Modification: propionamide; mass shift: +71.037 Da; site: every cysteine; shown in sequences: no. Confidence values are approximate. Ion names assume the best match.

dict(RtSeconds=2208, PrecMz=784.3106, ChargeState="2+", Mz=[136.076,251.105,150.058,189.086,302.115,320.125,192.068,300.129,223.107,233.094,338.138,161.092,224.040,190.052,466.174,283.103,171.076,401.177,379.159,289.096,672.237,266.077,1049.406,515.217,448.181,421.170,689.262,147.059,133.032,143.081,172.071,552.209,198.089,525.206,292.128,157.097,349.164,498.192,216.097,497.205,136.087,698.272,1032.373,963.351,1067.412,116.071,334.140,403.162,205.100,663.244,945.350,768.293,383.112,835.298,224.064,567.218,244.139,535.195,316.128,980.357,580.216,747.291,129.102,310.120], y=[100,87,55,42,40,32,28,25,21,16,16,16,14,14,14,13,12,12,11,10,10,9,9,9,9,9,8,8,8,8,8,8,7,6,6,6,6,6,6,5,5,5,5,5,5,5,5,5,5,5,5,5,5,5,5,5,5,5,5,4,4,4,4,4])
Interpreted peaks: {"136.08": "imm. Y", "251.11": "y2", "150.06": "y1", "189.09": "internal ST", "320.13": "y3-H2O", "300.13": "b3", "233.09": "y2-H2O", "338.14": "y3", "161.09": "internal ST-CO", "466.17": "internal CYQ", "283.10": "b3-NH3", "171.08": "internal ST-H2O", "401.18": "b4", "379.16": "internal YQS", "289.10": "internal NC", "672.24": "b6-NH3", "1049.41": "b9-H2O", "515.22": "b5", "689.26": "b6", "172.07": "b2", "198.09": "internal TN-H2O", "292.13": "internal YQ", "498.19": "b5-NH3", "216.10": "internal TN", "497.21": "b5-H2O", "698.27": "y6-H2O", "963.35": "b8-NH3", "1067.41": "b9", "835.30": "b7-NH3", "580.22": "internal NCYQ"}
Matches:
1) NGQTNCYQSYSTM, 99%
Chemical formula: C63H94N18O25S2; Monoisotopic mass: 1566.6079 Da; Error: -0.8 ppm; Explained intensity: 66%; Backbone bonds with an ion: 9 of 12; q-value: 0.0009; Protein match: Ribonuclease pancreatic (RNASE1, P61823); Position in protein: 93-105; Protein's organism: Bos taurus; Precursor neutral mass: 1566.607 Da; Termini: one end was not made by the enzyme

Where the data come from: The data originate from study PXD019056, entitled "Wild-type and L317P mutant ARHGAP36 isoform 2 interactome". Sample source (organism): Mus musculus. Sample conditions: strain: NIH-3T3; material: fibroblast cells; treatment: retroviral transduction of ARHGAP36-LAP; time: 24 hours after transduction; medium: DMEM with 10% calf serum; extract: LAP tandem affinity purification (anti-GFP and S-protein beads), on-bead digest. The proteins had been digested by trypsin.